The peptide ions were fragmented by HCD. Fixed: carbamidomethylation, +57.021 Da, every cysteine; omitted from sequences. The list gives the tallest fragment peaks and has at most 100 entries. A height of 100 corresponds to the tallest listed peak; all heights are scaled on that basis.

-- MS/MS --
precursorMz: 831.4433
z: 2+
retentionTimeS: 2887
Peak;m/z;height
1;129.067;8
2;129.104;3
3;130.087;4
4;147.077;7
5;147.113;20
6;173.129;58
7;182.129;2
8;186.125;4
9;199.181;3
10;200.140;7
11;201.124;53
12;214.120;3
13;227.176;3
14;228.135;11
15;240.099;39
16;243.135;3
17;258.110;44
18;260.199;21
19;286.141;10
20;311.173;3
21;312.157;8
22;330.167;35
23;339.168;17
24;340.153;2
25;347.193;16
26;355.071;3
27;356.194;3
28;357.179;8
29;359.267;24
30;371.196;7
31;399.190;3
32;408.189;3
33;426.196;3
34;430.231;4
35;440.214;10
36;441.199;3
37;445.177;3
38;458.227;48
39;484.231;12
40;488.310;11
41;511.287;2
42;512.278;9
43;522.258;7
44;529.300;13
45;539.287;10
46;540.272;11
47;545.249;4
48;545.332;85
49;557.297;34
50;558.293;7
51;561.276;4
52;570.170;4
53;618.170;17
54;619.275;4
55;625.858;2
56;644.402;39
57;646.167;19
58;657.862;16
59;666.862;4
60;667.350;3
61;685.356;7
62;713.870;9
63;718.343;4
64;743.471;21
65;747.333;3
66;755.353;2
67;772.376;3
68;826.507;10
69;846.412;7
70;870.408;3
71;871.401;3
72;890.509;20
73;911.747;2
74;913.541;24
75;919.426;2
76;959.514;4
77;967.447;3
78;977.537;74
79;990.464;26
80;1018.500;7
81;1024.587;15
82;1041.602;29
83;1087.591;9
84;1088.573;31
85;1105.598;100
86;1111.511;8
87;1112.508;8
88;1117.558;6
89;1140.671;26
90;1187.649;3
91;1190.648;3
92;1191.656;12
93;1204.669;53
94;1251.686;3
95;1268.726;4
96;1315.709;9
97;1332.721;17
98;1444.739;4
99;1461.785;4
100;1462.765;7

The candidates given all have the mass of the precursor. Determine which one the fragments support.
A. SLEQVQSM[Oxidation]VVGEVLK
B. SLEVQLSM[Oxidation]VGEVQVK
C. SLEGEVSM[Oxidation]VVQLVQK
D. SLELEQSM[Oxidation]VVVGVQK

A, peptide SLEQVQSM[Oxidation]VVGEVLK.

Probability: 0.99
Marked peaks: 147.113: y1+ | 260.199: y2+ | 359.267: y3+ | 488.310: y4+ | 545.332: y5+ | 644.402: y6+ | 743.471: y7+ | 890.509: y8+ | 977.537: y9+ | 1105.598: y10+ | 1204.669: y11+ | 1332.721: y12+ | 666.862: y12++ | 1461.785: y13+ | 201.124: b2+ | 330.167: b3+ | 458.227: b4+ | 557.297: b5+ | 685.356: b6+ | 919.426: b8+ | 1018.500: b9+ | 1117.558: b10+ | 129.104: y1-H2O+ | 130.087: y1-NH3+ | 826.507: y8-CH4SO+ | 913.541: y9-CH4SO+ | 1041.602: y10-CH4SO+ | 1087.591: y10-H2O+ | 1088.573: y10-NH3+ | 1140.671: y11-CH4SO+ | 1187.649: y11-NH3+ | 1268.726: y12-CH4SO+ | 1315.709: y12-NH3+ | 657.862: y12-H2O++ | 1444.739: y13-NH3+ | 312.157: b3-H2O+ | 440.214: b4-H2O+ | 441.199: b4-NH3+ | 539.287: b5-H2O+ | 540.272: b5-NH3+ | 667.350: b6-H2O+ | 755.353: b7-NH3+ | 173.129: a2+ | 430.231: a4+ | 529.300: a5+ | 200.140: internal QV-CO | 228.135: internal QV | 240.099: internal EQ-H2O | 243.135: internal LE | 258.110: internal EQ | 286.141: internal VGE | 339.168: internal EQV-H2O | 356.194: internal QVQ | 357.179: internal EQV | 371.196: internal LEQ